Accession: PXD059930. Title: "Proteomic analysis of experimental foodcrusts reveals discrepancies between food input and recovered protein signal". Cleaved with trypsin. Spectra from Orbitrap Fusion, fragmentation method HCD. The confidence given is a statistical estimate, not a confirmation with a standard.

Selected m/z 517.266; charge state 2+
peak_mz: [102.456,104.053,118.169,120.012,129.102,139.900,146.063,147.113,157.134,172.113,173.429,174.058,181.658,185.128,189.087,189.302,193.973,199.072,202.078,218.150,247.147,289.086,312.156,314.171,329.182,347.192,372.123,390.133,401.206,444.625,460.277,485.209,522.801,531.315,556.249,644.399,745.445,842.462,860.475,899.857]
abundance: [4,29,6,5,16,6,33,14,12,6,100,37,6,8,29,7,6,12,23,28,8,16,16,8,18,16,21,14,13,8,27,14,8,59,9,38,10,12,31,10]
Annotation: {"104.053": "immonium M", "129.102": "y1-H2O", "146.063": "a1", "147.113": "y1", "157.134": "internal LA-CO", "174.058": "b1", "185.128": "internal LA", "218.150": "y2", "289.086": "b2", "314.171": "internal ALE", "329.182": "y3-H2O", "347.192": "y3", "372.123": "b3-H2O", "390.133": "b3", "401.206": "internal DTLA", "460.277": "y4", "485.209": "b4-H2O", "531.315": "y5", "556.249": "b5-H2O", "644.399": "y6", "745.445": "y7", "842.462": "y8-H2O", "860.475": "y8"}
Rank 1: [+42.0106]-MDTLALEAK
Estimated probability: 99%
Modifications: acetylation on the N-terminus
Chemical formula: C44H76N10O16S
Backbone bonds with an ion: 8 of 8
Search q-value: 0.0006
Neutral mass: 1032.517 Da
Residues the ladder does not order: none